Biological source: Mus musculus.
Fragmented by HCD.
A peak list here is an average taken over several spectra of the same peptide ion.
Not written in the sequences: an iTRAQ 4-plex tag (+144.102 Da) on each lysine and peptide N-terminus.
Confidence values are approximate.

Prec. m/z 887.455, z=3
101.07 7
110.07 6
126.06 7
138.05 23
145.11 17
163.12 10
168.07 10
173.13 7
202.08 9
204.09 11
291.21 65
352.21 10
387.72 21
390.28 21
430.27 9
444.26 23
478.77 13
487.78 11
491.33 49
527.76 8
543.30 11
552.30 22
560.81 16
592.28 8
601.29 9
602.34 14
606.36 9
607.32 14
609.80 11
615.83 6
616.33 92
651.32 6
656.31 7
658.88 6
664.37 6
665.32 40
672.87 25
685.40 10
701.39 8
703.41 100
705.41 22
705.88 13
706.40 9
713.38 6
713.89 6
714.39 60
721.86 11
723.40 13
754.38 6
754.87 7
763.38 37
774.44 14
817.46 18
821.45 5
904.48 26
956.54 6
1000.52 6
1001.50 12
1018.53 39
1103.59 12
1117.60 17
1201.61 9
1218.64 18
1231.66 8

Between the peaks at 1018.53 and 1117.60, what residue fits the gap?
Between the peaks lies a gap of 99.07, matching valine (V), for which the residue mass is 99.07.

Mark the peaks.
703.41,y5
616.33,b9-H3PO4++
291.21,y1
491.33,y3
665.32,b9++
1018.53,y8
763.38,b11-H2O++
904.48,y7
672.87,b10-H3PO4++
444.26,b6-H3PO4++
705.41,b4
552.30,b8-H3PO4++
390.28,y2
387.72,b5-H3PO4++
1218.64,y10
817.46,y6
1117.60,y9
145.11,whole tag
774.44,b5-H3PO4
723.40,b11-H3PO4++
1103.59,b8-H3PO4
1001.50,y8-NH3
721.86,b10++
487.78,b7-H3PO4++
685.40,y5-H2O
352.21,y5++
601.29,b8++
606.36,y4
202.08,int. SN
1231.66,b9-H3PO4
527.76,b7-H2O++
592.28,b8-H2O++
101.07,imm(Q)
656.31,b9-H2O++
1000.52,y8-H2O

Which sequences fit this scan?
SKSNS[Phospho]LSEQLTVNSNPDTVK (strong, 90%); else S[Phospho]KSNSLSEQLTVNSNPDTVK (very weak, 5%)
The site of the modification is ambiguous.

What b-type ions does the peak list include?
b4, b8, b9 and b10.

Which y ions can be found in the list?
y1, y2, y3, y4, y5, y6, y7, y8, y9 and y10.